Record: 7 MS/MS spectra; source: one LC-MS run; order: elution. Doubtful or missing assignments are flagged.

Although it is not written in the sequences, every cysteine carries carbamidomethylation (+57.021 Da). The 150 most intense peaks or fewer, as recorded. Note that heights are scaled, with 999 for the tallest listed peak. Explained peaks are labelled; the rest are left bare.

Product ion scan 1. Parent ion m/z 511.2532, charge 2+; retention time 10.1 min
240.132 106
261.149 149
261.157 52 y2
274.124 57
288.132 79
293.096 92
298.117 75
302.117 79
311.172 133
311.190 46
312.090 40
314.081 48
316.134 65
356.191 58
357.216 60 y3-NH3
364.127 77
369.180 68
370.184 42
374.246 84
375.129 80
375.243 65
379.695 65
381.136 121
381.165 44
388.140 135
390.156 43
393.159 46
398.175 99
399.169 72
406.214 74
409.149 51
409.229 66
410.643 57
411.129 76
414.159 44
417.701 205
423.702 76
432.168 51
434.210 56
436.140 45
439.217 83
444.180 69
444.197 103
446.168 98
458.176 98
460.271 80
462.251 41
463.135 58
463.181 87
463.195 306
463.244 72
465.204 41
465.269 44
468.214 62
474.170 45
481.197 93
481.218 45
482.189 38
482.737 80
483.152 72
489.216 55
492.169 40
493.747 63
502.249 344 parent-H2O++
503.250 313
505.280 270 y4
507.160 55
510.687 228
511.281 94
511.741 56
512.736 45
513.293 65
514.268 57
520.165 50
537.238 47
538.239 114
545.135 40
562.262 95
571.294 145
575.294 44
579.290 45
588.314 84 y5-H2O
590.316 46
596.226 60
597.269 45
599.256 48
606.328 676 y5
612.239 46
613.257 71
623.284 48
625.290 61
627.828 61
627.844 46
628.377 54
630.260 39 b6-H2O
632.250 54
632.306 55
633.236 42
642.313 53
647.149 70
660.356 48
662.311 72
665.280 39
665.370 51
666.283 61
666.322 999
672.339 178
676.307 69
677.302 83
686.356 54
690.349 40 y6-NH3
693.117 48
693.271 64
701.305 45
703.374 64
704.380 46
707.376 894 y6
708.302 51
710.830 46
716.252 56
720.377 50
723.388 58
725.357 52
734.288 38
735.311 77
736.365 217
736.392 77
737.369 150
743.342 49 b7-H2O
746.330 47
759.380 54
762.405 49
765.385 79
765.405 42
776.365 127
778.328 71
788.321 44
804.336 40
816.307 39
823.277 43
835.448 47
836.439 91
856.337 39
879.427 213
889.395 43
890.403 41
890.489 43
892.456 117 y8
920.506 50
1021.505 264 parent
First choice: EGQTTMINK
Confidence: 95%
Other possibilities: nothing close
Molecular formula: C41H72N12O16S
Theoretical neutral mass: 1020.4910 Da
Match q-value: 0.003

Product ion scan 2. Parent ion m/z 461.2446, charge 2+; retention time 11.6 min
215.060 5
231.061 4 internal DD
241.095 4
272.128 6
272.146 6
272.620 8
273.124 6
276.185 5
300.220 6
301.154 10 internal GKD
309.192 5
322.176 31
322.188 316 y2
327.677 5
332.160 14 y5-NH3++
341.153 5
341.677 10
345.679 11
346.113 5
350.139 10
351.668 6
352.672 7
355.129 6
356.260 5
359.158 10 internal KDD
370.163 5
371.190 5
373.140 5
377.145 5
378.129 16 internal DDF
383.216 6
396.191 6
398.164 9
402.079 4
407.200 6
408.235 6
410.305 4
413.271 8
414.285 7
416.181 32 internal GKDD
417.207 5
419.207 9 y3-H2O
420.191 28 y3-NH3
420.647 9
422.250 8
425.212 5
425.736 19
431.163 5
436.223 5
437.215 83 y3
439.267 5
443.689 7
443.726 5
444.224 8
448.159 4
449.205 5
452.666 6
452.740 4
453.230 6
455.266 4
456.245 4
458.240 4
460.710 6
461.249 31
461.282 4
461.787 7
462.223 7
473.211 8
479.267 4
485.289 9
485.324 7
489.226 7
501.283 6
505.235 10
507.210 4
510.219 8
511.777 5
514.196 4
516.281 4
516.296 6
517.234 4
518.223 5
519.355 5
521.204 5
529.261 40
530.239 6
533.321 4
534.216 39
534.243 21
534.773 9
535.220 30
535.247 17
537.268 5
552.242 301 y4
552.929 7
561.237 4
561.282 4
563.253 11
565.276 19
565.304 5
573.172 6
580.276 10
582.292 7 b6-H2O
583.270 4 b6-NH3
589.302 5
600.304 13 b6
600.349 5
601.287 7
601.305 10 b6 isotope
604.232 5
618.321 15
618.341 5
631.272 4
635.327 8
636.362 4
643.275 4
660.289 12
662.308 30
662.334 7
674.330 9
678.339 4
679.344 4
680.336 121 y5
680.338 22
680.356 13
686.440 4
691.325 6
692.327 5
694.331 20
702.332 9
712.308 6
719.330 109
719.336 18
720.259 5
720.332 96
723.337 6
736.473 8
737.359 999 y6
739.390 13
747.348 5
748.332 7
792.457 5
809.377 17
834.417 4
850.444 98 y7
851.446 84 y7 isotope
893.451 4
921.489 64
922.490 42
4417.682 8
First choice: ALGKDDFR
Confidence: 98%
Other possibilities: nothing close
Molecular formula: C40H64N12O13
Theoretical neutral mass: 920.4716 Da
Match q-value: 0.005

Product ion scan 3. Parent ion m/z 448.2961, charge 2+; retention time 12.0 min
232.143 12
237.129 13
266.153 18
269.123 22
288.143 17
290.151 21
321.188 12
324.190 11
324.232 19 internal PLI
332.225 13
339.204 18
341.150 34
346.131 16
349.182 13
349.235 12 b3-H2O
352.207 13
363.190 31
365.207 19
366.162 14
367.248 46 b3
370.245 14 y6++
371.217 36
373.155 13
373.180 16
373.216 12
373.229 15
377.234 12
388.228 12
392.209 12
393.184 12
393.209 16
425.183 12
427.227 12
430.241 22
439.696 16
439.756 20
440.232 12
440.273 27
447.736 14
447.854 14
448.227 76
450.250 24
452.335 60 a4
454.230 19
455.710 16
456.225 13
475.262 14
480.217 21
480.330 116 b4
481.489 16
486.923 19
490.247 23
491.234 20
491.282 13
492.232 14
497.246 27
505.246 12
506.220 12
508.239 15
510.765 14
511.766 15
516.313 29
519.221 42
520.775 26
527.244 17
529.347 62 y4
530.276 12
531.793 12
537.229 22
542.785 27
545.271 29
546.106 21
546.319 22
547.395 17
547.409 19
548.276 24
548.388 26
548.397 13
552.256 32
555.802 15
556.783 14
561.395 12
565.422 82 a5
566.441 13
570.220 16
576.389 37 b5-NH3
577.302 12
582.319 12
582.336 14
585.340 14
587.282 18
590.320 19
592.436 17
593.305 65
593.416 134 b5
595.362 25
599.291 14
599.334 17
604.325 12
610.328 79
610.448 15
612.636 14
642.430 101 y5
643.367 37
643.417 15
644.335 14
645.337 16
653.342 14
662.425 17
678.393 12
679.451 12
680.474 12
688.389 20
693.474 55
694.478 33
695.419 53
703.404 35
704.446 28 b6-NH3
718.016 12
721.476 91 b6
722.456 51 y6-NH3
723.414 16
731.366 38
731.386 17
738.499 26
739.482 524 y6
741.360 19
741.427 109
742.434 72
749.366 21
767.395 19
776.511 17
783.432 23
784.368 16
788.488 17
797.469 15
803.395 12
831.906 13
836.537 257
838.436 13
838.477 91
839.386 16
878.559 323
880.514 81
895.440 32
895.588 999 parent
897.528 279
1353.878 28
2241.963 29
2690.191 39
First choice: RPLILQR
Confidence: 95%
Other possibilities: nothing close
Molecular formula: C40H74N14O9
Theoretical neutral mass: 894.5763 Da
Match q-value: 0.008
Another precursor seems to contribute: ARHPQLLYESK, charge 3, m/z 447.92; its peaks: y3 363.190, b3 365.207, b5 590.320, b6 703.404

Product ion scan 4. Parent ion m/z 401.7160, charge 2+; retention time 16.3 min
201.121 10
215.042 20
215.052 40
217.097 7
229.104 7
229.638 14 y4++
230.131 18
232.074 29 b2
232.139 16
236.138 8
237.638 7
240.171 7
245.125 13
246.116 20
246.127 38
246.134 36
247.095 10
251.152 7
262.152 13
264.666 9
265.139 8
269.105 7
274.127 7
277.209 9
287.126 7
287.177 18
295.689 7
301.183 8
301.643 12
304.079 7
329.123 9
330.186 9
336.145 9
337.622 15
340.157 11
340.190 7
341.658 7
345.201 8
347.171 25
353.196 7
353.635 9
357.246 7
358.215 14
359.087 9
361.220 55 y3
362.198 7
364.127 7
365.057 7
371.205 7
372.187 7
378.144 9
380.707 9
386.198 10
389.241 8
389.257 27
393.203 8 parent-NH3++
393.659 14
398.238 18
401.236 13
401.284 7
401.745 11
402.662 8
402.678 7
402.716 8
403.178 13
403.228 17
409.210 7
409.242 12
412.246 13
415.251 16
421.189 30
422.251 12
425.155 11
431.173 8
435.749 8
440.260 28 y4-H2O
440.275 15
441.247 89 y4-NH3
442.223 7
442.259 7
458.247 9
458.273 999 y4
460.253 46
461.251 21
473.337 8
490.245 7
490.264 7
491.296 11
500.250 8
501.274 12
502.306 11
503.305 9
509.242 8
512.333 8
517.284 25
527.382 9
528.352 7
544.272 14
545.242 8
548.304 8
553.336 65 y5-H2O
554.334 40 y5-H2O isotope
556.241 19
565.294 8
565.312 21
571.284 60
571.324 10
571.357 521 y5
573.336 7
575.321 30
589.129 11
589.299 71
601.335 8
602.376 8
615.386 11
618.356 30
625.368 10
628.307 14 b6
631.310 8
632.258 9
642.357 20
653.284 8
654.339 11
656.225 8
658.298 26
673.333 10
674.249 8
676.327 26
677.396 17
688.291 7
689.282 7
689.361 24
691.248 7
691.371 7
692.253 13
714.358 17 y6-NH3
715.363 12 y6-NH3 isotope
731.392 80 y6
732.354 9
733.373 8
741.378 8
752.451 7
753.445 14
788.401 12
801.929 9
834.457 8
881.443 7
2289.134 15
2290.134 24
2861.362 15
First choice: ACLPSVR
Confidence: 85%
Other possibilities: ACLPVSR (5%)
Molecular formula: C33H59N11O10S
Theoretical neutral mass: 801.4167 Da
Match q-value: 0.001

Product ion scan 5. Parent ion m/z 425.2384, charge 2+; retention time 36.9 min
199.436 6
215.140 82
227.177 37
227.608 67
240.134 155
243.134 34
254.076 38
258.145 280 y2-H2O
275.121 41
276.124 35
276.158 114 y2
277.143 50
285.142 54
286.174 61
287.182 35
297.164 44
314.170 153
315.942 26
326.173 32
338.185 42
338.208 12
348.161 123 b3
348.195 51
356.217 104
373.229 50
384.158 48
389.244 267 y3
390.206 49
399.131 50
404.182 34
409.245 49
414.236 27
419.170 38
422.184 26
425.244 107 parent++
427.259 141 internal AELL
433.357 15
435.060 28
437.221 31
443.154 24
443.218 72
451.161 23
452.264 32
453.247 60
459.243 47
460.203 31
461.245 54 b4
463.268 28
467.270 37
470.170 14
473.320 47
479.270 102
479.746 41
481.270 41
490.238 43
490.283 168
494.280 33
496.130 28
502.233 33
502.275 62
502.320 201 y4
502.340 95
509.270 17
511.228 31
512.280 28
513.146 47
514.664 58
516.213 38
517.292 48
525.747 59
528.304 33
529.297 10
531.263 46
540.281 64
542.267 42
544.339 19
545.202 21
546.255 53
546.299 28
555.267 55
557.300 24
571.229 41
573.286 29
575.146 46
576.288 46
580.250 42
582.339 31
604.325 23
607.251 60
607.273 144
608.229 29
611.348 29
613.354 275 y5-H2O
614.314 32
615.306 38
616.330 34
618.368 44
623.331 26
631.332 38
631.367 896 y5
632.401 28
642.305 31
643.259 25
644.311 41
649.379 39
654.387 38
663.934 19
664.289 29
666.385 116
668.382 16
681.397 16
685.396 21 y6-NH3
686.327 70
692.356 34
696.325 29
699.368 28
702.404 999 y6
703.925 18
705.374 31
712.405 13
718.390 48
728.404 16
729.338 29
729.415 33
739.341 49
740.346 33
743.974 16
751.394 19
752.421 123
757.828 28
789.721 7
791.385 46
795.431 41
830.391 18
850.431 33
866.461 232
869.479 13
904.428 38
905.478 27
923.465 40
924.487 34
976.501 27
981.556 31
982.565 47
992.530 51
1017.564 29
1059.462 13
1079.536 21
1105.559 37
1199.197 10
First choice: FAELLEK
Confidence: 65%
Other possibilities: FAELIEK (5%)

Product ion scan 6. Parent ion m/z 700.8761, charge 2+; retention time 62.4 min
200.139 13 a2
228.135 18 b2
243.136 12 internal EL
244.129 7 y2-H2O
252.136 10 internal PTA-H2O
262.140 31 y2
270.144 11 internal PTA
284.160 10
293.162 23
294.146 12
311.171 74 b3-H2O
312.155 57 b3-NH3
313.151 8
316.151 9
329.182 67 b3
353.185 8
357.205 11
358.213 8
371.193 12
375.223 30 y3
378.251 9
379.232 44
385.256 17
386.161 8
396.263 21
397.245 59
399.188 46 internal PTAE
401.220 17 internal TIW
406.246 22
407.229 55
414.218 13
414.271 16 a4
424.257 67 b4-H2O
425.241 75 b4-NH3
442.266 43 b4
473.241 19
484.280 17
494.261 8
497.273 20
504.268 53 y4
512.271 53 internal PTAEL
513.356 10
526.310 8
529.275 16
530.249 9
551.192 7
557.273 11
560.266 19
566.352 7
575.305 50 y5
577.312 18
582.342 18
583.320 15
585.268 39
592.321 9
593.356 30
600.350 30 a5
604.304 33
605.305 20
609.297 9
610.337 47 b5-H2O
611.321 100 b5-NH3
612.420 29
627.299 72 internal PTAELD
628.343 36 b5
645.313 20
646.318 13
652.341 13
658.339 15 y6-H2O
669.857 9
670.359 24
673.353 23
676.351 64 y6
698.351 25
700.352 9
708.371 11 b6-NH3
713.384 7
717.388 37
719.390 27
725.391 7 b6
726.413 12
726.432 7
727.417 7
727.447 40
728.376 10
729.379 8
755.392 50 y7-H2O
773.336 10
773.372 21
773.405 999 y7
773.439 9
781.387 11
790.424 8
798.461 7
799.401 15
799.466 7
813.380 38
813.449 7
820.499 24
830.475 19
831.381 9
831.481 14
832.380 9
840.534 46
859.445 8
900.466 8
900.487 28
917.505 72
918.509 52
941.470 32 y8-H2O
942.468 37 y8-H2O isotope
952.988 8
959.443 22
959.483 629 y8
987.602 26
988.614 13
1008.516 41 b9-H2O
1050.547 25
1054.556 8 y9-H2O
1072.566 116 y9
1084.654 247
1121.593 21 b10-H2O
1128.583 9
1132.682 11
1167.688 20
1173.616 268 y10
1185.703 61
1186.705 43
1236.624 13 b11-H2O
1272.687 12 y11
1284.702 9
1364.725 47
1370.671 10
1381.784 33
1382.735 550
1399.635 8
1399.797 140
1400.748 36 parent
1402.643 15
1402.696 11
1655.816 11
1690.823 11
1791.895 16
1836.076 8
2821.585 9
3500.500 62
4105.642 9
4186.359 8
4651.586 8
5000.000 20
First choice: QVTIWPTAELDK
Confidence: 99%
Other possibilities: nothing close
Molecular formula: C64H101N15O20
Theoretical neutral mass: 1399.7347 Da
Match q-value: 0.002
Another precursor seems to contribute: DVTPFLDVKPIR, charge 2, m/z 700.40; its peaks: b3 316.151, y3 385.256, y5 612.420, b6 673.353, y6 727.447, y7 840.534, y8 987.602, y9 1084.654, y10 1185.703

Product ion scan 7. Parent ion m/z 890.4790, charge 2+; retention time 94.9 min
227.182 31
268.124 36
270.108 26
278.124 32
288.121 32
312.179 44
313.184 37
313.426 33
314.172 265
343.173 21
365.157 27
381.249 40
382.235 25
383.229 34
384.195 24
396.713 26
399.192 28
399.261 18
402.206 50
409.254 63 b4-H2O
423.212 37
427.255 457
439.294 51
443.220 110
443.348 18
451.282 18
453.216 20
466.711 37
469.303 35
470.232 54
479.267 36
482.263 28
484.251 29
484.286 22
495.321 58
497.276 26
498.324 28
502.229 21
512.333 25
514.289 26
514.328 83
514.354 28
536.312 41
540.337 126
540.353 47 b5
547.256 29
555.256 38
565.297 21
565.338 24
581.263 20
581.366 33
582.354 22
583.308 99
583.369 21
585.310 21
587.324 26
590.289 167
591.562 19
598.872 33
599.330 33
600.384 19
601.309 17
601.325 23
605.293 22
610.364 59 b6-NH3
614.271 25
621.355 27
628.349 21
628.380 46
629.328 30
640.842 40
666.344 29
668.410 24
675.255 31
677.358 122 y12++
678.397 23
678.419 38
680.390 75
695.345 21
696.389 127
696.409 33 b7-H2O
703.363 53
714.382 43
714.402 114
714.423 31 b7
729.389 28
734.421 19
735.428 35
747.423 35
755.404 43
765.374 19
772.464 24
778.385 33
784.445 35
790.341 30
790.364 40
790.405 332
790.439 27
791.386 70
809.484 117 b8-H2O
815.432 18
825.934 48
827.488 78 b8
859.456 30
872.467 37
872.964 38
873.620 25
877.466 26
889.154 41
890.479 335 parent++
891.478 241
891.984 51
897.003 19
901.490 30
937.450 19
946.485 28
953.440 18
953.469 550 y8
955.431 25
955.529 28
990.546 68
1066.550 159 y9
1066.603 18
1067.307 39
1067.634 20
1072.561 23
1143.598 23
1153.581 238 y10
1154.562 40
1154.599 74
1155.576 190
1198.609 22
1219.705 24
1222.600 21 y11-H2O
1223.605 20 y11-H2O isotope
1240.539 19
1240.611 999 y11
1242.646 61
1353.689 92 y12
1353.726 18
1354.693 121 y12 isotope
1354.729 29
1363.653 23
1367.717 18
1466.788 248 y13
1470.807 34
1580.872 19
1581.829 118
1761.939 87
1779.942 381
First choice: AKNIISSLPIHCAAER
Confidence: 75%
Other possibilities: nothing close

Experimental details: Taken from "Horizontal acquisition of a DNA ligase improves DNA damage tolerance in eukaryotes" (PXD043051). The sample derives from Adineta vaga. Sample conditions: material: whole animal soluble protein extract. The proteins underwent trypsin digestion. The instrument used was timsTOF Pro.